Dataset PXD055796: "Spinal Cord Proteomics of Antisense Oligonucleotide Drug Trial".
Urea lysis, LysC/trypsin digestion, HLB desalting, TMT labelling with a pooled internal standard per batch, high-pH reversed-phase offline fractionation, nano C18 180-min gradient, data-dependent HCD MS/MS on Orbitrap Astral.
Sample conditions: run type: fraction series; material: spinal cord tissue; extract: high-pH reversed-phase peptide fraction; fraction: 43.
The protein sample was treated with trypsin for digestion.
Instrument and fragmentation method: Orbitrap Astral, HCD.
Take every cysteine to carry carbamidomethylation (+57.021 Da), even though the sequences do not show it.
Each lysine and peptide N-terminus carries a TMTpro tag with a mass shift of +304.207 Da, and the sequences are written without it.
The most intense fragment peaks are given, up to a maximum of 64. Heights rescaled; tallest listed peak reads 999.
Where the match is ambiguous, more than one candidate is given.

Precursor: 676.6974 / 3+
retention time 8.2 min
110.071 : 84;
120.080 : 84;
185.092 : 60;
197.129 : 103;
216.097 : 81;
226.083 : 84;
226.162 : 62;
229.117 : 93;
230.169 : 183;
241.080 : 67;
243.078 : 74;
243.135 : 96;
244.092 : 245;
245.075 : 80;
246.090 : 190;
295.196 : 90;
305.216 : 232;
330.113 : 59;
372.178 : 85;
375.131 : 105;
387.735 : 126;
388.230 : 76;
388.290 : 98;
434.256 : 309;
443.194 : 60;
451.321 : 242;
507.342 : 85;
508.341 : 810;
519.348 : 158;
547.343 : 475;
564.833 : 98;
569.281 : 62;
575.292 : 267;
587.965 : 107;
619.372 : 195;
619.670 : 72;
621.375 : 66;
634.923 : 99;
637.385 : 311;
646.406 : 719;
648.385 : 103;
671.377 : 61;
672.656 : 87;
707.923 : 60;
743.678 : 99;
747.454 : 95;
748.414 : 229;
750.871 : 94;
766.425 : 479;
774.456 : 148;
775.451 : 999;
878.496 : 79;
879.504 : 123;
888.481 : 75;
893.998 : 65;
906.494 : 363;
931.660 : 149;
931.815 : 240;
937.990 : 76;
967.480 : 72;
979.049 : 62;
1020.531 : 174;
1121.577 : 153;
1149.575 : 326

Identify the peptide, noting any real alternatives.
EIVEMNEIEEGK - firm

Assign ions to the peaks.
internal NE-CO = 216.10; internal NE-H2O = 226.08; y1^2 = 226.16; internal VE = 229.12; internal EI = 243.14; internal NE = 244.09; internal MN = 246.09; whole tag = 305.22; internal EIE = 372.18; internal EMN = 375.13; b1 = 434.26; y1 = 451.32; y2 = 508.34; a2 = 519.35; b2 = 547.34; y3-H2O = 619.37; y3 = 637.39; b3 = 646.41; a4 = 747.45; y4-H2O = 748.41; y4 = 766.43; b4 = 775.45; a5 = 878.50; y5 = 879.50; b5-H2O = 888.48; b5 = 906.49; b6 = 1020.53; a7 = 1121.58; b7 = 1149.58

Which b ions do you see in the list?
b1, b2, b3, b4, b5, b6 and b7.